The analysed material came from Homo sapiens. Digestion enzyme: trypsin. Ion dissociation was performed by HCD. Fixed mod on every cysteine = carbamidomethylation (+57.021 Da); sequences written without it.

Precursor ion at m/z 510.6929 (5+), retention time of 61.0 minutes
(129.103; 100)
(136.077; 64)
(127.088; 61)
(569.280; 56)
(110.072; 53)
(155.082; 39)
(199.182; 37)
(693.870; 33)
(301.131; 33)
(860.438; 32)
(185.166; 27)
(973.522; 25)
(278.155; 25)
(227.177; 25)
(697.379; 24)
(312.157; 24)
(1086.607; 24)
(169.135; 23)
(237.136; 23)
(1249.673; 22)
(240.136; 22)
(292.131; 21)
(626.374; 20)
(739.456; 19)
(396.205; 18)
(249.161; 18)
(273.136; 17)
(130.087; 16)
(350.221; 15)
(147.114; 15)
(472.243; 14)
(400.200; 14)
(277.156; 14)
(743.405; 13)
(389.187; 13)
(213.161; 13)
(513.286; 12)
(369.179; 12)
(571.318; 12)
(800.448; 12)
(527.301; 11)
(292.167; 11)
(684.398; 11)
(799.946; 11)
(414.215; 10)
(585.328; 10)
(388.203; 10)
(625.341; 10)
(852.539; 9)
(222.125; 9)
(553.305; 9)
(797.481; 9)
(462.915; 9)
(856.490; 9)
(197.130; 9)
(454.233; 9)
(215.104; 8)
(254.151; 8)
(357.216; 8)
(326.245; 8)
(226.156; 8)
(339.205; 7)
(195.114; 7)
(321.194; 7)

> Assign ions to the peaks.
110.072 [imm H], 127.088 [a_2], 129.103 [y_1-18], 130.087 [y_1-17], 136.077 [imm Y], 147.114 [y_1], 155.082 [b_2], 169.135 [int. PV-28], 185.166 [int. VI-28], 197.130 [int. PV], 199.182 [int. II-28], 213.161 [int. VI], 215.104 [int. VD], 226.156 [a_3], 227.177 [int. II], 237.136 [int. VH], 249.161 [int. YL-28], 254.151 [b_3], 273.136 [int. HY-28], 277.156 [int. YL], 278.155 [y_2], 292.131 [int. YQ], 292.167 [int. YK], 301.131 [int. HY], 312.157 [int. PVD], 326.245 [int. VII], 339.205 [int. EKV-18], 350.221 [int. LVH], 357.216 [int. EKV], 369.179 [b_4], 388.203 [y_3-18], 389.187 [y_3-17], 400.200 [int. VHY], 414.215 [int. HYL], 462.915 [y_10^3+], 472.243 [int. VDEK], 513.286 [int. LVHY], 527.301 [int. HYLL], 553.305 [int. YLLY], 569.280 [y_4], 625.341 [y_9^2+], 693.870 [y_10^2+], 697.379 [y_5], 743.405 [y_11^2+], 799.946 [y_12^2+], 800.448 [y_12^2+ isotope], 856.490 [y_13^2+], 860.438 [y_6], 973.522 [y_7], 1086.607 [y_8], 1249.673 [y_9]

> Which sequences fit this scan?
GPVDEKVIILVHYLLYKYQMK, very high

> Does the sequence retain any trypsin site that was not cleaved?
2 left uncut: after K6 and K17.

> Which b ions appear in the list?
b2, b3 and b4.

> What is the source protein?
Melanoma-associated antigen B10 (MAGEB10, Q96LZ2), residues 109 to 129.